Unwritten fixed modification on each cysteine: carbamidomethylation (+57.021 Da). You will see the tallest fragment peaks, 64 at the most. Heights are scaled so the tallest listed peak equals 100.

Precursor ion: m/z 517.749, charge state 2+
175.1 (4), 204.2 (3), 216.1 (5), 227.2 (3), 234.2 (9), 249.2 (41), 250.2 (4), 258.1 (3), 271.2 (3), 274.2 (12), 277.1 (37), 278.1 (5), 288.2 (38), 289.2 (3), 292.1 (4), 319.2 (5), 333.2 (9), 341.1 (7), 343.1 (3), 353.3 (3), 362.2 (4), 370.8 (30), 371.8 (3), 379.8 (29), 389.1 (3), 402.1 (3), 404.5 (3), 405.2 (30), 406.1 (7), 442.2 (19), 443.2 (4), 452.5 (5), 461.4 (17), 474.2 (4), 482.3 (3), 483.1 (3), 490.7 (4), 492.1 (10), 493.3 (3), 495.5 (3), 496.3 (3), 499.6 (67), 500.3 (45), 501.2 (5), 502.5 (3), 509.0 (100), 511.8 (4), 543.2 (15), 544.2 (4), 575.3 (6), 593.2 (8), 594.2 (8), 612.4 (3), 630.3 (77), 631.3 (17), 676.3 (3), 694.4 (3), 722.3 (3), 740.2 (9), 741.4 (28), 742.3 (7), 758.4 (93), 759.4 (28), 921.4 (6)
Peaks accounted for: y2 +AH = 227.2; y3 +N = 341.1; y4 +T = 442.2; y5 +T = 543.2; y6 +S = 630.3; y7 +Q = 758.4; y7^2 = 379.8; y8 +Y = 921.4; y8^2 = 461.4; b2 +IY = 277.1; b3 +Q = 405.2; b4 +S = 492.1; b5 +T = 593.2; b6 +T = 694.4; y7-18 = 740.2; y7-17 = 741.4; y7-18^2 = 370.8; b4-18 = 474.2; b5-18 = 575.3; b6-18 = 676.3; a2 = 249.2; parent-18^2 = 509.0; b3+i = 406.1; y4+i = 443.2; b4+i = 493.3; y5+i = 544.2; y6+i = 631.3; y7-17+i = 742.3; y7+i = 759.4
Match: IYQSTTNAH
Probability: 99%
Elemental formula: C44H67N13O16; Calculated mass: 1033.4829 Da; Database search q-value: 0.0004; From protein: Succinate dehydrogenase flavoprotein subunit (sdhA, P0AC43); Residues: 208-216; Precursor neutral mass: 1033.483 Da; Peptide ends: one end was not made by the enzyme

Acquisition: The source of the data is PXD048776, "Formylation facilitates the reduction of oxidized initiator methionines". Organism: Escherichia coli. Cleavage enzyme: trypsin. The method of fragmentation was CID. The fragment scans are low resolution (about ±0.5 m/z).